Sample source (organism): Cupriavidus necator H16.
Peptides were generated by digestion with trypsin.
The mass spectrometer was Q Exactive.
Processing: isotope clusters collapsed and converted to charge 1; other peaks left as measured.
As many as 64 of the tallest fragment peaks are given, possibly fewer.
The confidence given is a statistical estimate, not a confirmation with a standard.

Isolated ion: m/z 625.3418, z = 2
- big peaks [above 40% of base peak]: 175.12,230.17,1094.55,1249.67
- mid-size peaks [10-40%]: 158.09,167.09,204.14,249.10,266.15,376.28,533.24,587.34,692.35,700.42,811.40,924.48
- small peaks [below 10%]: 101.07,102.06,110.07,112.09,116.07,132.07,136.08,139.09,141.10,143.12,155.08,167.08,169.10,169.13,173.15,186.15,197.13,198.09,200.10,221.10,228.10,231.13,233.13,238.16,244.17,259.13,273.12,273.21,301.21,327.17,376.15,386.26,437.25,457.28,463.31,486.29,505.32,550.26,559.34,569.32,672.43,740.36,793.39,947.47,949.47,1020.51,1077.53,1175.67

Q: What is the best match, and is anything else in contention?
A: [+229.1629]-AGGATLPYDR
P(correct): 99%

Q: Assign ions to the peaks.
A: 175.12 is y1 | 550.26 is y4 | 949.47 is y9 | 301.21 is b1 | 486.29 is b4 | 587.34 is b5 | 700.42 is b6 | 158.09 is y1-NH3 | 273.12 is y2-NH3 | 533.24 is y4-NH3 | 569.32 is b5-H2O | 273.21 is a1 | 559.34 is a5 | 672.43 is a6 | 1249.67 is prec | 376.15 is internal-PYD | 112.09 is immonium R-NH3 | 136.08 is immonium Y | 230.17 is whole tag